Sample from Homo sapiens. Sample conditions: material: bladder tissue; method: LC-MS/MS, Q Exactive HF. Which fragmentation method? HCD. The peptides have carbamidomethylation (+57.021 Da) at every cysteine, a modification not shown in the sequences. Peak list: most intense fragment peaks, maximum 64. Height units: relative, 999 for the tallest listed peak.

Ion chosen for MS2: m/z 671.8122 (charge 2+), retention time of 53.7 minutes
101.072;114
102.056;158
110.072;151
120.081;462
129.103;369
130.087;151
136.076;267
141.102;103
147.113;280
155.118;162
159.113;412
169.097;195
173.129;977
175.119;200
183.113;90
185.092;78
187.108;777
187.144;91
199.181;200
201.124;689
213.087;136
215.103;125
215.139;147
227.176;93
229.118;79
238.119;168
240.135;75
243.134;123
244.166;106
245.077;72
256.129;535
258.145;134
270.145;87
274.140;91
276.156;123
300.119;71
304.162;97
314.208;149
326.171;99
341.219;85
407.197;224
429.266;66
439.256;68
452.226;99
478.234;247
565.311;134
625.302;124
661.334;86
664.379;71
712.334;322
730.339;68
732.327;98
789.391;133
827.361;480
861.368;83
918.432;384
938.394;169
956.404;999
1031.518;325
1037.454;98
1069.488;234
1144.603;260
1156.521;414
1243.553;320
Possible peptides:
- VSSIEDSFAMEK (99%)
Molecular formula: C57H91N13O22S | Monoisotopic mass: 1341.6122 Da | Precursor mass error: -1.8 ppm | Backbone bonds with an ion: 11 of 11 | Taxon: Homo sapiens | Order taken from the database: none
Ions assigned:
mz,ion
956.404,y8
173.129,int SI-CO
187.108,b2
201.124,int SI
256.129,b3-H2O
827.361,y7
120.081,imm. F
1156.521,y10
159.113,a2
129.103,y1-H2O
712.334,y6
1243.553,y11
147.113,y1
478.234,y4
1069.488,y9
407.197,y3
169.097,b2-H2O
938.394,y8-H2O
102.056,imm. E
130.087,y1-NH3
215.139,int IE-CO
258.145,y2-H2O
625.302,y5
243.134,int IE
276.156,y2
274.140,b3
183.113,int SI-H2O
245.077,int ED